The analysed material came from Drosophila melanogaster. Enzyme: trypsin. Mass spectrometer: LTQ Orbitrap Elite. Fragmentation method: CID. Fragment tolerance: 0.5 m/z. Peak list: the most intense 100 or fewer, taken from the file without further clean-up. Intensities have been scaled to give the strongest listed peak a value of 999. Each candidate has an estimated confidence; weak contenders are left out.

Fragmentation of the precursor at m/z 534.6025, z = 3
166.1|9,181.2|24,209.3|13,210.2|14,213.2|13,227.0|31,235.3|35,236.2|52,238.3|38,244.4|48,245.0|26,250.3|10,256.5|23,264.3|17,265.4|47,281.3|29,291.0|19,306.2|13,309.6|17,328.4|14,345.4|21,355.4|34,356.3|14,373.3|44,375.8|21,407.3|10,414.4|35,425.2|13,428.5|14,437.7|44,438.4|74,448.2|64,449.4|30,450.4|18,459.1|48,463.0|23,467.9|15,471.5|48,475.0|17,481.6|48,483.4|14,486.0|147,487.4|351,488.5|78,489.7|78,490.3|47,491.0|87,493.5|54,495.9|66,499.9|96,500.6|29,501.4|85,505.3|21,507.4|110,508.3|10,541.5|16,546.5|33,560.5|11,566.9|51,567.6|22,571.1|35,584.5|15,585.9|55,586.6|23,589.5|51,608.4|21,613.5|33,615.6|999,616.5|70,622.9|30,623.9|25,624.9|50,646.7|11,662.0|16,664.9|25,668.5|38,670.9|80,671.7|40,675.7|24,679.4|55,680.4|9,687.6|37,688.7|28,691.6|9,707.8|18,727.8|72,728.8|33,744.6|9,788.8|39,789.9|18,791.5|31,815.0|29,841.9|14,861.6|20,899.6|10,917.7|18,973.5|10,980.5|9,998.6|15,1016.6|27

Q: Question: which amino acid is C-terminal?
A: Residue: arginine (R).

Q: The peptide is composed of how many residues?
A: It has 15 residues.

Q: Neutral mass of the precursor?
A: 1600.786 Da, found by subtracting 1.00728 from the m/z and multiplying the difference by 3.

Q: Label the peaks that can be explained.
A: 487.4 is y4, 438.4 is y8++, 495.9 is y9++, 566.9 is y11++, 615.6 is y12++, 679.4 is y13++, 486.0 is y14+++, 245.0 is b2, 499.9 is b10-H2O++, 488.5 is y4 iso1

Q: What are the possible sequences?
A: M[Oxidation]PQPAADSTTVPSKR (very strong)

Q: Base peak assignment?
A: The ion at m/z 615.6 is y12++, corresponding to the last 12 residues (PAADSTTVPSKR), charge 2+.

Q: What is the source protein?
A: Something that sticks like glue, isoform A (snama, Q9XZ21), residues 372 to 386.